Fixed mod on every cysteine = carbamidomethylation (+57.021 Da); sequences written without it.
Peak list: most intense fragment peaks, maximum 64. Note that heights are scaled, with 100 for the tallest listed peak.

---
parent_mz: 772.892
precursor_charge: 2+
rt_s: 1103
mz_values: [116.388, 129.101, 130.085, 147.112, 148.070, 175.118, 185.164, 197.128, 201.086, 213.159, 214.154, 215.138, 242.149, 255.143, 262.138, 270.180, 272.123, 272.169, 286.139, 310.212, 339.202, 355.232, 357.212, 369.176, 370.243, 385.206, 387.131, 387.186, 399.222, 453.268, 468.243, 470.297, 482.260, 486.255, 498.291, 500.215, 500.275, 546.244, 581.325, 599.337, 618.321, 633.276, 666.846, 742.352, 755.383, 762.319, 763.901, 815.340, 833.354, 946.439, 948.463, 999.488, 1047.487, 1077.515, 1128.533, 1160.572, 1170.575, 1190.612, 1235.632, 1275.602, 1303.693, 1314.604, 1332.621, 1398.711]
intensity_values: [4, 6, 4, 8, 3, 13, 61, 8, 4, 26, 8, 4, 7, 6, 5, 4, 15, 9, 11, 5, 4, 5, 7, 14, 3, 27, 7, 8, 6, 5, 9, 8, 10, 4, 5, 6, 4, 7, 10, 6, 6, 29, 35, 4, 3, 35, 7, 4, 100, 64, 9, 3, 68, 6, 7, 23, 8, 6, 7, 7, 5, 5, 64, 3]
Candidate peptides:
1) LVGDLTIAESNCPR 99%
Backbone bonds with an ion: 11 of 13
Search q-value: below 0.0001
Protein match: Collagen alpha-3(VI) chain (COL6A3, A0A8I3Q026)
Protein positions: 2428-2441
Organism: Canis lupus
Precursor neutral mass: 1543.769 Da
Residues whose order the peaks leave open: L1-V2, N11-C12
Ion assignments: 833.354 (y7); 1047.487 (y9); 946.439 (y8); 1332.621 (y12); 185.164 (a2); 762.319 (y6); 633.276 (y5); 385.206 (b4); 213.159 (b2); 1160.572 (y10); 272.123 (int VGD); 175.118 (y1); 286.139 (int GDL); 581.325 (b6-H2O); 272.169 (y2); 387.186 (int GDLT); 470.297 (a5); 197.128 (int LT-H2O); 1275.602 (y11); 546.244 (y4); 357.212 (a4); 599.337 (b6); 255.143 (y2-NH3); 1314.604 (y12-H2O); 498.291 (b5); 215.138 (int LT); 270.180 (b3); 815.340 (y7-H2O); 201.086 (int AE)

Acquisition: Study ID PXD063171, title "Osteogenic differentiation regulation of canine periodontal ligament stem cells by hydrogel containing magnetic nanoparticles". Origin (species): Canis lupus lupus. Sample details: material: periodontal ligament stem cells. The protease here was trypsin. Data were collected on Q Exactive.